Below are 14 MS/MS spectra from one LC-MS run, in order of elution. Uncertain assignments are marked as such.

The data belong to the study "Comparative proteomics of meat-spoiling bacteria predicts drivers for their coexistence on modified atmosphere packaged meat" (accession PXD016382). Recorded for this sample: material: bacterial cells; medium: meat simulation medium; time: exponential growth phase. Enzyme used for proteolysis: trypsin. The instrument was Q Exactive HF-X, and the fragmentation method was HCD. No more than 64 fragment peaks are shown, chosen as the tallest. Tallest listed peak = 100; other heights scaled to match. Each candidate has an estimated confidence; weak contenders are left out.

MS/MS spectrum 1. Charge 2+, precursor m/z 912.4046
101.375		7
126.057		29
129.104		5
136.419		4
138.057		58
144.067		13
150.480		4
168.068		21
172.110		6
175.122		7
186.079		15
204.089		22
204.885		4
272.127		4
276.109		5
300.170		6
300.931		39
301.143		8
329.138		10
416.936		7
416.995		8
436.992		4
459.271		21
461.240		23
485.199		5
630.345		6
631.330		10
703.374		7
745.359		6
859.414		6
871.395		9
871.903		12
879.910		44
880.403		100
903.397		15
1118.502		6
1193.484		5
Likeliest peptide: no reliable match

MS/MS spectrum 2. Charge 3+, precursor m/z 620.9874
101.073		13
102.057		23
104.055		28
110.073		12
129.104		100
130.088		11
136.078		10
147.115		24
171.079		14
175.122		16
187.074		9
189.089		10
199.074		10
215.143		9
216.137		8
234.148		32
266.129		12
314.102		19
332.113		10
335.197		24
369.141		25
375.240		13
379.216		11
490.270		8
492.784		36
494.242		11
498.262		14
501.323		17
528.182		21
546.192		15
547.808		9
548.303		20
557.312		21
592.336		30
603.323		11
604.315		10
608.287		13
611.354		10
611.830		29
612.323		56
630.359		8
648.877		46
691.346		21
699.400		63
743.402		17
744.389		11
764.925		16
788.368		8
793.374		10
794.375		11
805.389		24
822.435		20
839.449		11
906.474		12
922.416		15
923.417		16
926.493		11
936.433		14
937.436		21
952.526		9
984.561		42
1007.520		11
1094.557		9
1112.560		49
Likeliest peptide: no peptide assigned

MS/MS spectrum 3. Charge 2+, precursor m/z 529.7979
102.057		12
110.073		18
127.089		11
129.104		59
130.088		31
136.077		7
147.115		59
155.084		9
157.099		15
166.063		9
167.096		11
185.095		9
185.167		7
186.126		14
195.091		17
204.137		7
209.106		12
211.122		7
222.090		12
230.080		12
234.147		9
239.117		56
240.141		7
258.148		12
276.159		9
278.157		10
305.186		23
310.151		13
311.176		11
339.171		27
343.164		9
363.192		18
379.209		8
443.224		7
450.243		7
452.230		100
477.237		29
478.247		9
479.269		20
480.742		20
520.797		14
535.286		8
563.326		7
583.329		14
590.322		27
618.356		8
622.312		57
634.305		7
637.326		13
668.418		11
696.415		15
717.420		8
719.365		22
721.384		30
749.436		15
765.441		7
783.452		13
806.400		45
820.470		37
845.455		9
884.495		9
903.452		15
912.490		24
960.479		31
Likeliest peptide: THASVIATMK (fairly confident)
PTMs: none; Precursor mass error: +21.0 ppm; Protein: UTP--glucose-1-phosphate uridylyltransferase (galU, A0AAW9JYQ2); Residues: 151-160
Fragment matches: 110.073 Imm-H; 129.104 y1-H2O; 130.088 y1-NH3; 147.115 y1; 211.122 a2; 239.117 b2; 258.148 int. ASV; 278.157 y2; 310.151 b3; 379.209 y3; 450.243 y4; 478.247 b5-H2O; 479.269 y9^2; 563.326 y5; 749.436 y7; 820.470 y8
Looks chimeric with: RLPESISEK (2+), giving 276.159 y2; 363.192 y3; 583.329 b5; 696.415 b6; 912.490 b8

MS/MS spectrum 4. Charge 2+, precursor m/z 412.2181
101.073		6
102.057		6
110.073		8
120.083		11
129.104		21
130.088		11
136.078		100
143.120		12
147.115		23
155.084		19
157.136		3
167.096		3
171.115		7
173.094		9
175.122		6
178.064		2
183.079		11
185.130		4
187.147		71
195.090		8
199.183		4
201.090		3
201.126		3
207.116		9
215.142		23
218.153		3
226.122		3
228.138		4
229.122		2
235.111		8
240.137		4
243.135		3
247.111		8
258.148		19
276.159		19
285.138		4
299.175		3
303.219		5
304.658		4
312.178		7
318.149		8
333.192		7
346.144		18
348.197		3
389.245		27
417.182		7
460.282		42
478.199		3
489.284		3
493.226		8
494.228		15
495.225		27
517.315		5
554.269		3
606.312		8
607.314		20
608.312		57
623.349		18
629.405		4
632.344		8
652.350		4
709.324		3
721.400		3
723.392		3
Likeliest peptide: EAYALEK (fairly confident)
PTMs: none; Precursor mass error: +11.3 ppm; Protein: Ribonuclease Z (rnz, A0AAW9K7B1); Residues: 279-285
Fragment matches: 102.057 a1; 129.104 y1-H2O; 130.088 y1-NH3; 136.078 Imm-Y; 147.115 y1; 157.136 int. AL-CO; 173.094 a2; 183.079 b2-H2O; 185.130 int. AL; 201.090 b2; 207.116 int. AY-CO; 215.142 int. LE-CO; 235.111 int. AY; 243.135 int. LE; 258.148 y2-H2O; 276.159 y2; 312.178 y5^2; 346.144 b3-H2O; 348.197 int. YAL; 389.245 y3; 417.182 b4-H2O; 460.282 y4; 623.349 y5

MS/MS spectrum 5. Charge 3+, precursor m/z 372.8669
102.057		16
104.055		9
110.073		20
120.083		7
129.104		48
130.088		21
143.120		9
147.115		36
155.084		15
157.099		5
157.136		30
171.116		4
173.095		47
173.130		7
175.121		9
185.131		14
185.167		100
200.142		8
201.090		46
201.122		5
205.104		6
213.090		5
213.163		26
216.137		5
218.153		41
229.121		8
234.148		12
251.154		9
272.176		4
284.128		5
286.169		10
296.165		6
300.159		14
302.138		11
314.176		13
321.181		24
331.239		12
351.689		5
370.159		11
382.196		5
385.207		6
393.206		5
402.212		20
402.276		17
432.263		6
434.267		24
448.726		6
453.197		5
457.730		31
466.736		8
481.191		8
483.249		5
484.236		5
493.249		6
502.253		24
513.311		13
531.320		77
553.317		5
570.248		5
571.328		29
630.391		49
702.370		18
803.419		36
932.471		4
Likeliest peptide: unidentified

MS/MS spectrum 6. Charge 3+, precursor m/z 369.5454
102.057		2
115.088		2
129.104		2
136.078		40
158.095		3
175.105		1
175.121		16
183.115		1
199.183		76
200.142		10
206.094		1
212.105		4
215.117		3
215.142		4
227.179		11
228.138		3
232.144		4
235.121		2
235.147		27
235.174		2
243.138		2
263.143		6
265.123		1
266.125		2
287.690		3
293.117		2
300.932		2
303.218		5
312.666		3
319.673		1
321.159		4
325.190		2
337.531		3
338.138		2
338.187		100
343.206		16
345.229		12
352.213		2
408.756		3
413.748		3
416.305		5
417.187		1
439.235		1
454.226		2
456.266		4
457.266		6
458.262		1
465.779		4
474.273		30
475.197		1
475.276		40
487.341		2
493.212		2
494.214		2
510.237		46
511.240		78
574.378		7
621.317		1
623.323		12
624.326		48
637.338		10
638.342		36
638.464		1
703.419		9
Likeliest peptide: no peptide assigned

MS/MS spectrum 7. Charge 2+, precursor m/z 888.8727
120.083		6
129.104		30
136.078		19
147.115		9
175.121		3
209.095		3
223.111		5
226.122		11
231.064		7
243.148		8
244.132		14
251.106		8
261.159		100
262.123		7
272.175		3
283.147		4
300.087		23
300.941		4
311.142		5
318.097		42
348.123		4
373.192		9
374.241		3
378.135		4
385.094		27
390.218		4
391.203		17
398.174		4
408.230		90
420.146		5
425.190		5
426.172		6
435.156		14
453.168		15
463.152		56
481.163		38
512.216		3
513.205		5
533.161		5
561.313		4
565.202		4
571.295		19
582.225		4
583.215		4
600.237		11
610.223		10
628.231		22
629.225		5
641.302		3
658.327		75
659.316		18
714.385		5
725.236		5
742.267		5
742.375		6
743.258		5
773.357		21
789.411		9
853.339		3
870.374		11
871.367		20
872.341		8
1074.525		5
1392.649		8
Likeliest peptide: none found

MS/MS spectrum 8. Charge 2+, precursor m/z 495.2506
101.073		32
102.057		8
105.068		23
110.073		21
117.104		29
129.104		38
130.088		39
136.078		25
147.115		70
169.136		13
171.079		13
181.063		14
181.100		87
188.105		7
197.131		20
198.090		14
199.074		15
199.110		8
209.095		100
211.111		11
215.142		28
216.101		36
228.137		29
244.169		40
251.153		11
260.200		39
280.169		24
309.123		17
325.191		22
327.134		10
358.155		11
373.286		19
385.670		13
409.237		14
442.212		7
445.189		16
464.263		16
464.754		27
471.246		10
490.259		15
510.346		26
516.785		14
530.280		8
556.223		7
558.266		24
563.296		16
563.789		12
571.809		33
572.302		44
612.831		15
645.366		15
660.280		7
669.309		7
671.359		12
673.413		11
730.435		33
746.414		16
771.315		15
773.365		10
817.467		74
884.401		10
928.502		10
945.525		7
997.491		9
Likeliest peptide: no reliable match

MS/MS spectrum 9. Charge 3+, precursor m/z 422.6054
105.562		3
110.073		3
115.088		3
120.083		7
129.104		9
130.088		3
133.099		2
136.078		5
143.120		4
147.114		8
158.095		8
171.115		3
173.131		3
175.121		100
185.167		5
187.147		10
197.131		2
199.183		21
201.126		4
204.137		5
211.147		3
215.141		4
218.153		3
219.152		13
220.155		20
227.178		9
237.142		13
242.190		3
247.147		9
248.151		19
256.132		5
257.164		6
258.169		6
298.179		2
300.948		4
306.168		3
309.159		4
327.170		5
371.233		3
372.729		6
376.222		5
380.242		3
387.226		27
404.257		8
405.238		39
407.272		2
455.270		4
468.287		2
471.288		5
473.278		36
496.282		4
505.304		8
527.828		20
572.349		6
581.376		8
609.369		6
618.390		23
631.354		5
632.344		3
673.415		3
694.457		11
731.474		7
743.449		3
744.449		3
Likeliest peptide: no reliable match

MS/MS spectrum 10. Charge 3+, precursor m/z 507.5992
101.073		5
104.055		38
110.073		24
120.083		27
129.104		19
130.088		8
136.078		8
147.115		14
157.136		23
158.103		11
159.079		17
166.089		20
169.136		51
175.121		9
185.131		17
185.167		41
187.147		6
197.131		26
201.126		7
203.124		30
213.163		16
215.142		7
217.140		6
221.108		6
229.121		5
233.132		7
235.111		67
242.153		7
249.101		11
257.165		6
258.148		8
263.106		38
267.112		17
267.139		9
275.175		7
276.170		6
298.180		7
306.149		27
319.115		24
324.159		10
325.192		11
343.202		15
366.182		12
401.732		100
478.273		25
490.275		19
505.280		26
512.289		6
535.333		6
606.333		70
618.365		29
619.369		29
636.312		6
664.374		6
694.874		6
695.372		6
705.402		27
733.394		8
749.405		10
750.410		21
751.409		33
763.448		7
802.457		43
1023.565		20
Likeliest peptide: no reliable match

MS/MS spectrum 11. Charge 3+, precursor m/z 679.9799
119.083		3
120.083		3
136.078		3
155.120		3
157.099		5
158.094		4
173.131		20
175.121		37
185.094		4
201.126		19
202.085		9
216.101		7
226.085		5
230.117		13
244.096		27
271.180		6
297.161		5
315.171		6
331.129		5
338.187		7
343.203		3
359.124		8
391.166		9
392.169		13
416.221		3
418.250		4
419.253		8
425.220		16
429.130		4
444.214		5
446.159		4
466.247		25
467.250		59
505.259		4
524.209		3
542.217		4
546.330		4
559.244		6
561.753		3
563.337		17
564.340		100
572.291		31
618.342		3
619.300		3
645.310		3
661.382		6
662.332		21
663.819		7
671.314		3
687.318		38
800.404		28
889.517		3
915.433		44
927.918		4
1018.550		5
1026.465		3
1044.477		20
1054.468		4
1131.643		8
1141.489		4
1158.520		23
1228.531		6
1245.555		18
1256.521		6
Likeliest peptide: unassigned

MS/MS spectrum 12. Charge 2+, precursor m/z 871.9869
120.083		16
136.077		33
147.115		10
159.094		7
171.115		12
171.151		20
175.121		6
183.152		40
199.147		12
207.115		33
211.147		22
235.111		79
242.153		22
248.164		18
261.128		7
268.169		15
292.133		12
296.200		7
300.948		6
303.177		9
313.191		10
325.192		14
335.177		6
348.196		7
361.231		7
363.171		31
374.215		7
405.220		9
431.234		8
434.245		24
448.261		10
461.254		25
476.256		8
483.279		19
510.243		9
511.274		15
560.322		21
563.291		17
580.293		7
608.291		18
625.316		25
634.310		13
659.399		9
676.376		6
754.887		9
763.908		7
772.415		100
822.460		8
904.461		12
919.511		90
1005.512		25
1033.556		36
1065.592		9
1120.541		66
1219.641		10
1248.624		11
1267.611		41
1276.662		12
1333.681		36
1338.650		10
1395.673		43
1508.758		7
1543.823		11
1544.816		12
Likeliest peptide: unknown

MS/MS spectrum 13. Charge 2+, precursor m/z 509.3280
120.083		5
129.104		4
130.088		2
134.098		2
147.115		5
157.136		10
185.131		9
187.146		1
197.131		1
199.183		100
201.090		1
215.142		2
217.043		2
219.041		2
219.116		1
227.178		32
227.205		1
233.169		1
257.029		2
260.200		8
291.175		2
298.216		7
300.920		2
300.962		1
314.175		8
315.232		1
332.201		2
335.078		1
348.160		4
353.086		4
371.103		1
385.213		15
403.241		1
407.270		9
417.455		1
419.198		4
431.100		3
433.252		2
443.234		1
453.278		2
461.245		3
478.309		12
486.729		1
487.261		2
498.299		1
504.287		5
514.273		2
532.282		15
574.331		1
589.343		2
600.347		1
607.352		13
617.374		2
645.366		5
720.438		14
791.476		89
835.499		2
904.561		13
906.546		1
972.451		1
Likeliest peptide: IIAIEAFLK (confident)
PTMs: none; Precursor mass error: +14.2 ppm; Protein: Helix-turn-helix domain-containing protein (BN424_mp0015, A0A1Z5AWW9); Residues: 19-27
Fragment matches: 120.083 Imm-F; 129.104 y1-H2O; 130.088 y1-NH3; 147.115 y1; 157.136 int. IA-CO; 185.131 int. IA; 199.183 a2; 201.090 int. EA; 219.116 int. AF; 227.178 b2; 260.200 y2; 298.216 b3; 314.175 int. AIE; 332.201 int. AFL; 348.160 int. EAF; 385.213 int. AIEA; 407.270 y3; 461.245 int. IEAF; 478.309 y4; 589.343 y5-H2O; 607.352 y5; 720.438 y6; 791.476 y7; 904.561 y8

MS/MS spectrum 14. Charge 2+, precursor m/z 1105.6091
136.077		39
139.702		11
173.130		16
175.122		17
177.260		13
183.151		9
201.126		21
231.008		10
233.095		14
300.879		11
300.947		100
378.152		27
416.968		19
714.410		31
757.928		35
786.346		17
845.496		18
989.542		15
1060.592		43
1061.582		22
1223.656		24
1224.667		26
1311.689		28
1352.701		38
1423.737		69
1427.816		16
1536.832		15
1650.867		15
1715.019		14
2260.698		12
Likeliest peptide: unidentified